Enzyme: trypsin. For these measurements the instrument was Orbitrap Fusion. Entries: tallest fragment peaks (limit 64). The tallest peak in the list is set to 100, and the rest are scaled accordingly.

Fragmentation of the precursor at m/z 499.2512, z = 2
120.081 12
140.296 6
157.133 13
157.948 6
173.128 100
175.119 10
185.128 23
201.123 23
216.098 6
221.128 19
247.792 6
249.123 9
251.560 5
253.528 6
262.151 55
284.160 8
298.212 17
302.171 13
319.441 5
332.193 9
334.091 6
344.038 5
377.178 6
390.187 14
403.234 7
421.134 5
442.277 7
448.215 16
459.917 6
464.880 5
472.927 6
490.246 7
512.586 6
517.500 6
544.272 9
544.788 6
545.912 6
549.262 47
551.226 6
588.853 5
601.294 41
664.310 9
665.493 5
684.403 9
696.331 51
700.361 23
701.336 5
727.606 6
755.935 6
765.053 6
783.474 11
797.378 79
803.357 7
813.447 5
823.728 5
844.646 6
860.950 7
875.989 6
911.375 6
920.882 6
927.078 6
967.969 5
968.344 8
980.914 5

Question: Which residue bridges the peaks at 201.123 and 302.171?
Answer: A gap of 101.048 fits threonine (T), residue mass 101.048.

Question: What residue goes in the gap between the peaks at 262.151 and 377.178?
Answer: Taking the difference yields 115.027, in agreement with aspartate (D), residue mass 115.027.

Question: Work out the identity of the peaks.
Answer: 120.081: immonium F, 173.128: a2, 175.119: y1, 201.123: b2, 216.098: y4-NH3²⁺, 221.128: int. TF-CO, 249.123: int. TF, 262.151: y2, 284.160: b3-H2O, 302.171: b3, 377.178: y3, 390.187: y7-H2O²⁺, 448.215: y4, 490.246: parent-H2O²⁺, 549.262: y5, 696.331: y6, 797.378: y7

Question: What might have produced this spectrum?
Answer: SLTFTADSR, probability 0.99

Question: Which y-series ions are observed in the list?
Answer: y1, y2, y3, y4, y5, y6 and y7.

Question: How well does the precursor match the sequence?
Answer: Calc. m/z 499.2511, error +0.2 ppm.